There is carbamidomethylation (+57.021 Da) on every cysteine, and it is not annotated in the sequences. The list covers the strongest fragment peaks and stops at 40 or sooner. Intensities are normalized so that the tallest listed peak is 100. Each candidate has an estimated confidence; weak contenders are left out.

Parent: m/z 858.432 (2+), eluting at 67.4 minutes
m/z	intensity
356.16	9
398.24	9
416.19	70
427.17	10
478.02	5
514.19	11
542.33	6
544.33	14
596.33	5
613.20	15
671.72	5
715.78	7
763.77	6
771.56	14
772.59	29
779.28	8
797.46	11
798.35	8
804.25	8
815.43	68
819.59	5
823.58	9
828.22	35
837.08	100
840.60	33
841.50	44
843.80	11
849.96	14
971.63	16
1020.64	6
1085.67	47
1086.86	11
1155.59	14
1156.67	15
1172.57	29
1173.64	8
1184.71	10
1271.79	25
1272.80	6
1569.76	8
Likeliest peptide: (carb)-ENSASVNLSNLKPGDK, probable
PTMs: carbamylation on the N-terminus | Formula: C70H118N22O28 | Bonds covered: 10 of 15 | Source protein: Major biofilm matrix component (tasA, P54507) | Taxon: Bacillus subtilis | Measured neutral mass: 1714.849 Da | Order taken from the database: S3-A4, L8-S9, N10-L11, P13-D15
Fragment matches: b3-H2O 356.16, y4-H2O 398.24, y4 416.19, b4-H2O 427.17, b5-H2O 514.19, y5 544.33, b6-H2O 613.20, y14^2 715.78, y7 771.56, y15^2 772.59, y8-NH3 or b8-NH3 841.50, y9 971.63, y10 1085.67, y10+i 1086.86, b11-NH3 1155.59, b11 1172.57, b11+i 1173.64, y11 1184.71, y12 1271.79, b15 1569.76

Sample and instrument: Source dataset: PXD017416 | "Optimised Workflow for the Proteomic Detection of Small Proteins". The specimen is from Bacillus subtilis subsp. subtilis str. 168. Sample details: strain: 168 trp+; material: cells; extract: Lys-C digest; method: LTQ Orbitrap Elite, CID. Method used for fragmentation: CID. The fragment scans are low resolution (about ±0.5 m/z).